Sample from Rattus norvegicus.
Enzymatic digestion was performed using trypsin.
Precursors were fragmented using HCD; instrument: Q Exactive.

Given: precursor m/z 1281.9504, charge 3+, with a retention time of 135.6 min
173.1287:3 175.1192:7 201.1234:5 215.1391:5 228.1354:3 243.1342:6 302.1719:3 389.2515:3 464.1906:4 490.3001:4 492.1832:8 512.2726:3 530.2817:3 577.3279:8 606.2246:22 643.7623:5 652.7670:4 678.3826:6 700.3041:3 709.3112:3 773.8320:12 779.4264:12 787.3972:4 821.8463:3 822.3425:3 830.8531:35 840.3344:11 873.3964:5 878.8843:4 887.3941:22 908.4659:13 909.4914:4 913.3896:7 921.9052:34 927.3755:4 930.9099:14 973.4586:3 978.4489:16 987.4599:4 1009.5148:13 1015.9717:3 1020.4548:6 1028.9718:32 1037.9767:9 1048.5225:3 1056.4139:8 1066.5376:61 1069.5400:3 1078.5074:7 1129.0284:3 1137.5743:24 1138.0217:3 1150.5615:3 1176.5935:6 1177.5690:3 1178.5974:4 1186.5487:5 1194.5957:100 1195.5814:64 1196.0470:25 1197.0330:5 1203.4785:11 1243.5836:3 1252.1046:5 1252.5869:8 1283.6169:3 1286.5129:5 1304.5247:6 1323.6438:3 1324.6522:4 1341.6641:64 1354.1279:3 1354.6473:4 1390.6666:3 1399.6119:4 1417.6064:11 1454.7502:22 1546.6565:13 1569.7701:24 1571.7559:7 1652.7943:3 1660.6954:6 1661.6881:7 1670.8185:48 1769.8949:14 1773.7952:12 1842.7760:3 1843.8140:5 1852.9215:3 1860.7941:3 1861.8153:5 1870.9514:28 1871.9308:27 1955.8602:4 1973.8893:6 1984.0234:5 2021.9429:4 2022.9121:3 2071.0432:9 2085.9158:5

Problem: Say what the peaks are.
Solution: [(1194.5957, "y12"), (1341.6641, "y13"), (1066.5376, "y10"), (1670.8185, "y16"), (830.8531, "b14^2"), (921.9052, "b16-18^2"), (1028.9718, "b18-18^2"), (1870.9514, "y18"), (1137.5743, "y11"), (1569.7701, "y15"), (1454.7502, "y14"), (887.3941, "b15^2"), (606.2246, "b5"), (978.4489, "b17-18^2"), (930.9099, "b16^2"), (1769.8949, "y17"), (1546.6565, "b13"), (908.4659, "y8"), (1009.5148, "y9"), (779.4264, "y7"), (773.8320, "b13^2"), (1773.7952, "b15"), (1203.4785, "b10"), (1417.6064, "b12"), (840.3344, "b7"), (2071.0432, "y20"), (1037.9767, "b18^2"), (1056.4139, "b9"), (492.1832, "b4"), (577.3279, "y5"), (1661.6881, "b14 iso1"), (175.1192, "y1"), (1078.5074, "b19-18^2"), (1660.6954, "b14"), (1176.5935, "y12-18"), (1973.8893, "b17"), (1304.5247, "b11"), (243.1342, "internal LE"), (678.3826, "y6"), (1984.0234, "y19"), (1286.5129, "b11-18"), (1186.5487, "b21-18^2"), (1252.1046, "b22^2"), (643.7623, "b11-18^2"), (215.1391, "internal TL"), (201.1234, "internal LS"), (1399.6119, "b12-18"), (490.3001, "y4"), (464.1906, "b8^2"), (652.7670, "b11^2"), (927.3755, "b8"), (987.4599, "b17^2"), (1324.6522, "y13-17"), (878.8843, "b15-17^2"), (822.3425, "b14-18^2 iso1"), (1243.5836, "b22-17^2"), (1177.5690, "y12-17"), (1354.1279, "b24^2"), (1323.6438, "y13-18"), (1652.7943, "y16-18"), (302.1719, "internal SIT"), (389.2515, "y3"), (1852.9215, "y18-18"), (1138.0217, "b20^2"), (1860.7941, "b16"), (700.3041, "b12-18^2"), (709.3112, "b12^2"), (228.1354, "internal NL"), (1129.0284, "b20-18^2"), (821.8463, "b14-18^2"), (173.1287, "internal LS-28"), (1048.5225, "y10-18")]

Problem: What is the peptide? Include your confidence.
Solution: [Gln->pyro-Glu]-QENHNPHSEFTLENLSITVTDLFGAGTETTSTTLR (confidence 0.99)

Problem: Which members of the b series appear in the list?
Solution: b4, b5, b7, b8, b9, b10, b11, b12, b13, b14, b15, b16, b17, b18, b20, b22 and b24.

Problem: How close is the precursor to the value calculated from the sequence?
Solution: Calc. m/z 1281.9484, error +1.5 ppm.

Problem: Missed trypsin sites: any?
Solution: No missed sites.